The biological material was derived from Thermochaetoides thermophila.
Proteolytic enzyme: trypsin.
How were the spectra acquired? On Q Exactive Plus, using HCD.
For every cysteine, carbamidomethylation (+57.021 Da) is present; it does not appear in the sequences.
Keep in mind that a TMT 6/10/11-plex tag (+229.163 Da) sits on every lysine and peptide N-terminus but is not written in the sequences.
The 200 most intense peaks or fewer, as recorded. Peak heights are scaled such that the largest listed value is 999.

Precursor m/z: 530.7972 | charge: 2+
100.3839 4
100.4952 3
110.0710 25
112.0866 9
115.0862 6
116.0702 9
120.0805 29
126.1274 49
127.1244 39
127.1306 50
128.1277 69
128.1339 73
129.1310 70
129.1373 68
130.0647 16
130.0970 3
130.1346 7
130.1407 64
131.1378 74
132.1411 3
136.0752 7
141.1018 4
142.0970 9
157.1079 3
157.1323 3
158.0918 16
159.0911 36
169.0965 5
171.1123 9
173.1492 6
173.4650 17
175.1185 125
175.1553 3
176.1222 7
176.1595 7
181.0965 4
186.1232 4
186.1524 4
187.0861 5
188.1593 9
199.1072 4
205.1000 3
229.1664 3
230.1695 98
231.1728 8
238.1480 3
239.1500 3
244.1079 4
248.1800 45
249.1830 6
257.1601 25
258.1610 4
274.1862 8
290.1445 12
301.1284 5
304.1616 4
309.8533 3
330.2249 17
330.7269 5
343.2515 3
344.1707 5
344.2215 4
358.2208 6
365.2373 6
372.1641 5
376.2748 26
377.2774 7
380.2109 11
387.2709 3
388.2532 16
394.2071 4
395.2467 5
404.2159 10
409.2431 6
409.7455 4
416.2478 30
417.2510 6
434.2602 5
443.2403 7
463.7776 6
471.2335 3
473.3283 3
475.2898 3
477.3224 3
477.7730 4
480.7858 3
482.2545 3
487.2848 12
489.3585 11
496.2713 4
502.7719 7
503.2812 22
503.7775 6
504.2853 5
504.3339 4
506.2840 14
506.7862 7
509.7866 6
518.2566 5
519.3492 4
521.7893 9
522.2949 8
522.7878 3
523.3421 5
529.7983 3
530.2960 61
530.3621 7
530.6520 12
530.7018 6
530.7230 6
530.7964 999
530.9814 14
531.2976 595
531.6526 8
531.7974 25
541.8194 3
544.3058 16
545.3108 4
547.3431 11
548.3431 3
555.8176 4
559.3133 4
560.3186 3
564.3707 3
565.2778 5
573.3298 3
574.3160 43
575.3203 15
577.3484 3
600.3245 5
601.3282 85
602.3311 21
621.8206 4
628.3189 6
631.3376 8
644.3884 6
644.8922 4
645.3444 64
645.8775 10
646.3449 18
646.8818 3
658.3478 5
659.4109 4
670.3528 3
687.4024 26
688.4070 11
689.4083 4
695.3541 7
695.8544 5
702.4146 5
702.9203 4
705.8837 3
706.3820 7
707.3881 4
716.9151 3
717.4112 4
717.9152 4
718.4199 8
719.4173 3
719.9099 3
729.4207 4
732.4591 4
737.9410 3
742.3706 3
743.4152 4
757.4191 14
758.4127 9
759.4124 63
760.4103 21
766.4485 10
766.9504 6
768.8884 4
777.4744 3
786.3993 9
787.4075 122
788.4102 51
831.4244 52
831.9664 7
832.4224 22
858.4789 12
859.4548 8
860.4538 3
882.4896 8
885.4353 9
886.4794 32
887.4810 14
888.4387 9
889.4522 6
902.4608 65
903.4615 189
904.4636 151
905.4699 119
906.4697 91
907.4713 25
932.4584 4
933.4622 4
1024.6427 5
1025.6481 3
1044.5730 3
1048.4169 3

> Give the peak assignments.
[(175.1185, "y1"), (274.1862, "y2"), (645.3444, "y6"), (416.2478, "b1"), (487.2848, "b2"), (544.3058, "b3"), (601.3282, "b4"), (787.4075, "b5"), (886.4794, "b6"), (157.1079, "y1-H2O"), (158.0918, "y1-NH3"), (257.1601, "y2-NH3"), (443.2403, "y3-NH3"), (628.3189, "y6-NH3"), (388.2532, "a1"), (573.3298, "a4"), (759.4124, "a5"), (858.4789, "a6"), (521.7893, "precursor-H2O++"), (530.7964, "precursor++"), (301.1284, "int(GGW)"), (372.1641, "int(AGGW)"), (112.0866, "imm(R-NH3)"), (159.0911, "imm(W)"), (230.1695, "whole tag"), (126.1274, "tag reporter"), (127.1244, "tag reporter"), (127.1306, "tag reporter"), (128.1277, "tag reporter"), (128.1339, "tag reporter"), (129.1310, "tag reporter"), (129.1373, "tag reporter"), (130.1346, "tag reporter"), (130.1407, "tag reporter"), (131.1378, "tag reporter"), (132.1411, "tag reporter isotope"), (176.1222, "y1 isotope"), (231.1728, "whole tag isotope"), (258.1610, "y2-NH3 isotope"), (417.2510, "b1 isotope"), (522.2949, "precursor-H2O++ isotope"), (531.2976, "precursor++ isotope"), (531.7974, "precursor++ 2nd isotope"), (545.3108, "b3 isotope"), (602.3311, "b4 isotope"), (646.3449, "y6 isotope"), (760.4103, "a5 isotope"), (788.4102, "b5 isotope"), (887.4810, "b6 isotope")]

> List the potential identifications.
WAGGWVR (near certain, 98%)

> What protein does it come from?
tRNA nucleotidyltransferase-like protein (CTHT_0033980, G0S630, Chaetomium thermophilum), residues 66 to 72.

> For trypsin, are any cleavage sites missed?
Count: 0.

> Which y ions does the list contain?
y1, y2 and y6.

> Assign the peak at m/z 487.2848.
m/z 487.2848 is due to b2, that is, the first 2 residues (WA), charge 1+.